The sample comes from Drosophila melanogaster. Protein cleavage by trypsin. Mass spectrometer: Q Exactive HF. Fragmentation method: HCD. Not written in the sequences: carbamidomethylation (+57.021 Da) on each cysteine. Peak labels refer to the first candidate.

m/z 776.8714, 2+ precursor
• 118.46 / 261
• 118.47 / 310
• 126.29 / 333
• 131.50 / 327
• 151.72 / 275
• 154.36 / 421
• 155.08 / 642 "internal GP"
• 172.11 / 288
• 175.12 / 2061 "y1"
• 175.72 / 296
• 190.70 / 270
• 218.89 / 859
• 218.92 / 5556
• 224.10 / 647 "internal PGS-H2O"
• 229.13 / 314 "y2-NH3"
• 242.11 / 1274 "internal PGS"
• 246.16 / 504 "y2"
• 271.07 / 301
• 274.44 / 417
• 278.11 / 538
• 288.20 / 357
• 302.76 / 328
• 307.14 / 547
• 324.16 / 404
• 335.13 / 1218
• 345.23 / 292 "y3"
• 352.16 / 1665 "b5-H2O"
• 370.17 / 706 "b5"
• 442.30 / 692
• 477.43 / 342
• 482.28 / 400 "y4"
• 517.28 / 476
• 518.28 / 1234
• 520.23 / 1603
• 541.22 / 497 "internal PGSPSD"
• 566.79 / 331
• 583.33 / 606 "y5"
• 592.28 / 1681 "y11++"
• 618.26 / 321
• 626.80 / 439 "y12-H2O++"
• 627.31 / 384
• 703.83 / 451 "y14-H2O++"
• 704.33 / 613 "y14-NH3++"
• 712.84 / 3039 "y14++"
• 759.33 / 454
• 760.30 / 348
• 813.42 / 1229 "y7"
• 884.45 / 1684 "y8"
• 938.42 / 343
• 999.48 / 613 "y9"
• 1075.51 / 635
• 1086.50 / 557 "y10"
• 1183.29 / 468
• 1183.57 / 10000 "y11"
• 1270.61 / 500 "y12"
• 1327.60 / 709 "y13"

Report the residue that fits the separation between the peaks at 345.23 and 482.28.
The gap equals 137.05 and corresponds to histidine (H), which has a residue mass of 137.06.

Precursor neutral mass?
Neutral mass: 1551.728 Da; formula: (m/z − 1.00728) × 2.

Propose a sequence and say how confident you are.
  AGPGSPSDATETHVAR 0.99

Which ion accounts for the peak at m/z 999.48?
The identity of the m/z 999.48 peak is y9: the last 9 residues (DATETHVAR), charge 1+.